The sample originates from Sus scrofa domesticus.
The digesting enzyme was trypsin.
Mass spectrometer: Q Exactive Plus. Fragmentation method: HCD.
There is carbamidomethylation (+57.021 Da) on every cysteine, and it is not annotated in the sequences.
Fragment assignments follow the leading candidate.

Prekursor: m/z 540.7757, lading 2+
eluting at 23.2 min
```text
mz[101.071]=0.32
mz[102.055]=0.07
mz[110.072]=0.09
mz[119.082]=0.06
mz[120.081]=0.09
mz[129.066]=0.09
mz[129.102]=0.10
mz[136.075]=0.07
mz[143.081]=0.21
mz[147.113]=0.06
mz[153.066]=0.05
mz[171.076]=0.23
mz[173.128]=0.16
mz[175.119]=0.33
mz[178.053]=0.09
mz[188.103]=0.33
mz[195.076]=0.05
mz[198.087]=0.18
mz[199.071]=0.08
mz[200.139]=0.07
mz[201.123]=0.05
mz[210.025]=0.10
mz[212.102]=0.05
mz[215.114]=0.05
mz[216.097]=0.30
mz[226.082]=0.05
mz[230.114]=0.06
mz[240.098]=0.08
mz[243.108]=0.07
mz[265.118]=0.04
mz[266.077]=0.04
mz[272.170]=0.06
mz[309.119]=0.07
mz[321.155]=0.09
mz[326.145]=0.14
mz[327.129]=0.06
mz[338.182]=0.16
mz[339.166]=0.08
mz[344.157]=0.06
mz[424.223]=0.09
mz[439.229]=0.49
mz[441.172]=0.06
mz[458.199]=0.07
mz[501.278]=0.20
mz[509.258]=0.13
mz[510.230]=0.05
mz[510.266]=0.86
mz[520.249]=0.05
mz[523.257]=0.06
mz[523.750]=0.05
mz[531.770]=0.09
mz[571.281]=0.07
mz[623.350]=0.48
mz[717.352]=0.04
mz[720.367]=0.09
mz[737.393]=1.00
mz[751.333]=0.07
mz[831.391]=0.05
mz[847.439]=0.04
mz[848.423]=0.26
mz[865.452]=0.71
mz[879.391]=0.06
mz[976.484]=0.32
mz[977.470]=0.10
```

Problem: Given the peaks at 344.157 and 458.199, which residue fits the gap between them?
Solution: Spacing 114.042 -> asparagine (N), residue mass 114.043.

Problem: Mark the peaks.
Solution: 175.119 -> y1 +R, 338.182 -> y2 +Y, 439.229 -> y3 +T, 510.266 -> y4 +A, 623.350 -> y5 +L, 737.393 -> y6 +N, 865.452 -> y7 +Q, 216.097 -> b2 +NT, 344.157 -> b3 +Q, 458.199 -> b4 +N, 571.281 -> b5 +L, 321.155 -> y2-NH3, 720.367 -> y6-NH3, 847.439 -> y7-H2O, 848.423 -> y7-NH3, 424.223 -> y7-H2O²⁺, 198.087 -> b2-H2O, 199.071 -> b2-NH3, 326.145 -> b3-H2O, 327.129 -> b3-NH3, 441.172 -> b4-NH3, 188.103 -> a2, 531.770 -> precursor-H2O²⁺, 212.102 -> int. TQ-H2O, 215.114 -> int. QN-CO, 230.114 -> int. TQ, 243.108 -> int. QN, 265.118 -> int. TY, 101.071 -> imm Q, 136.075 -> imm Y

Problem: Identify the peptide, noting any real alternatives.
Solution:
  NTQNLATYR (99%)

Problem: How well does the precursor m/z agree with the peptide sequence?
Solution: Calculation gives m/z 540.7753, hence an error of +0.8 ppm.